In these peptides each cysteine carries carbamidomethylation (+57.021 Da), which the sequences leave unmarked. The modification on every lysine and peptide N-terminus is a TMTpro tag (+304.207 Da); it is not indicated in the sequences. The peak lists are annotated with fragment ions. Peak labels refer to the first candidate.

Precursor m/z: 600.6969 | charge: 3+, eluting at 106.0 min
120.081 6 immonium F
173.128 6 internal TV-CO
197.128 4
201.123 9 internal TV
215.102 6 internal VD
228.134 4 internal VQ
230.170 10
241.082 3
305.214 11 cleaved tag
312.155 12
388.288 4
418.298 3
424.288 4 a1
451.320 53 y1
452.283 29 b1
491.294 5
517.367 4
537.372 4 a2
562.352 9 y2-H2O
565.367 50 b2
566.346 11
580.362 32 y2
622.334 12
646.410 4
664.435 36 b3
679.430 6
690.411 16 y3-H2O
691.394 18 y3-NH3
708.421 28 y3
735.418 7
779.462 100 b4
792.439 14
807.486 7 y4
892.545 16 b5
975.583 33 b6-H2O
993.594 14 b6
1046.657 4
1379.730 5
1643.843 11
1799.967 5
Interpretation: FIVDLTVQEK 99%
Modifications: only the fixed ones
Calculated monoisotopic mass: 1799.0690 Da
Precursor mass error: -0.1 ppm
Share of listed intensity explained: 80%
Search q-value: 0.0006
Protein: Eukaryotic translation elongation factor 1 epsilon-1 (Eef1e1, Q9D1M4)
Protein positions: 127-136
Neutral mass: 1799.069 Da
Residues the ladder does not order: none

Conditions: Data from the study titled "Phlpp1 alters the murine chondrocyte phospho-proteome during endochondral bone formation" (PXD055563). Species of origin: Mus musculus. Cell lysis in SDS/TEAB, S-trap trypsin digestion, TMTpro labelling, basic pH fractionation into 12 concatenated fractions; part analysed as total proteome, rest Fe-NTA phosphopeptide enriched; nanoLC C18 120 min gradient, Orbitrap Eclipse DDA. The sample: material: chondrocytes; extract: total protein (unenriched); fraction: 03. enzyme=trypsin.